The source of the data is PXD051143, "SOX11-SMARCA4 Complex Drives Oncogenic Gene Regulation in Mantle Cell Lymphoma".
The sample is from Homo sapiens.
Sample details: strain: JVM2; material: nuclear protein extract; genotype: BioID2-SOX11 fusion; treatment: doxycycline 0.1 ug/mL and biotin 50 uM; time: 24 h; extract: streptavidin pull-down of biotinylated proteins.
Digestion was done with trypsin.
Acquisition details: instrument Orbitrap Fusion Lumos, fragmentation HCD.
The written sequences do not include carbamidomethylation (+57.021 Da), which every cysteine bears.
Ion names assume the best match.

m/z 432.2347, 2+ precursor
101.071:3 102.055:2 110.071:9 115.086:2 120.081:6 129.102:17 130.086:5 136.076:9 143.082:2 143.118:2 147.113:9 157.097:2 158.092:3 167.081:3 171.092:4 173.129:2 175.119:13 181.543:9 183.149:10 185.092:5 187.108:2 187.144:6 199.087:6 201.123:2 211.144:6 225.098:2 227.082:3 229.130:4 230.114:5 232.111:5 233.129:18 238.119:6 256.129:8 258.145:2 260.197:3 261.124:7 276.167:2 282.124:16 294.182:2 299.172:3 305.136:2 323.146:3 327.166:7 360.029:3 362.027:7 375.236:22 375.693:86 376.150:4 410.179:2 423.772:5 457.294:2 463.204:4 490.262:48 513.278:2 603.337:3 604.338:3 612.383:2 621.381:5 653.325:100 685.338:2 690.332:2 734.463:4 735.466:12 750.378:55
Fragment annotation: 136.076 is immonium Y, 158.092 is y1-NH3, 173.129 is int(VT-CO), 175.119 is y1, 183.149 is a2, 201.123 is int(VT), 211.144 is b2, 233.129 is int(PY-CO), 261.124 is int(PY), 276.167 is y2, 327.166 is y5++, 375.236 is y3, 375.693 is y6++, 376.150 is int(PYD), 490.262 is y4, 653.325 is y5, 750.378 is y6
Peptide: LPYDVTR (firm, 99%)
Theoretical neutral mass: 862.4549 Da
Bond coverage: 6 of 6
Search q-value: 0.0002
Order not shown by the fragments: none